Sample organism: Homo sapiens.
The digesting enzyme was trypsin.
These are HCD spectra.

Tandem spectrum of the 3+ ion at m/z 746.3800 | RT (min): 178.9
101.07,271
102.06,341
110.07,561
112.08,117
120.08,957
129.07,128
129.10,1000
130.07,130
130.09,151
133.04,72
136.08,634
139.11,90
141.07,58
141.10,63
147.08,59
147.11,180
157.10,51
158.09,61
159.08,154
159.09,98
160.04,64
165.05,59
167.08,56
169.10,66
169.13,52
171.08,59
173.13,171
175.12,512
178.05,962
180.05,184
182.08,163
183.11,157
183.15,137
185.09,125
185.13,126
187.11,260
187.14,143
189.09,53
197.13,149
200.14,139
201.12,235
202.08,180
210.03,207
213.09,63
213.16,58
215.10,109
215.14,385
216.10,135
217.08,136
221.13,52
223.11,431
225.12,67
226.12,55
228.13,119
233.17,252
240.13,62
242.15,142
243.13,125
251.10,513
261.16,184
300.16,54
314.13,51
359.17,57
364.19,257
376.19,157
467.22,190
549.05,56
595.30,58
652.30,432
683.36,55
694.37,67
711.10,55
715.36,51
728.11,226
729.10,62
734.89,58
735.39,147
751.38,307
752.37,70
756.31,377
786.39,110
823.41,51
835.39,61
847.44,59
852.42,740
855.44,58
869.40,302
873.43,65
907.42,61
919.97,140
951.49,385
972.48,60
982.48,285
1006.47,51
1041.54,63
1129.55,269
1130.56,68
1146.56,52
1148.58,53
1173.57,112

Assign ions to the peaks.
175.12 y1 | 376.19 y3 | 652.30 y5 | 751.38 y6 | 852.42 y7 | 951.49 y8 | 129.07 b2 | 216.10 b3 | 715.36 b7 | 786.39 b8 | 873.43 b9 | 972.48 b10 | 1173.57 b12 | 158.09 y1-NH3 | 359.17 y3-NH3 | 835.39 y7-NH3 | 855.44 b9-H2O | 1041.54 b11-H2O | 734.89 b15-H2O++ | 735.39 b15-NH3++ | 101.07 a2 | 102.06 imm(E) | 120.08 imm(F)

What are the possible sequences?
1. GASEEKLASVSNLVTVFENSR: 90%

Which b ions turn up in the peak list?
b2, b3, b7, b8, b9, b10 and b12.

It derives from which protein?
FYVE, RhoGEF and PH domain-containing protein 2 (FGD2, Q7Z6J4), residues 3 to 23.

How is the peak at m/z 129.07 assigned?
m/z 129.07 represents b2, namely the first 2 residues (GA), charge 1+.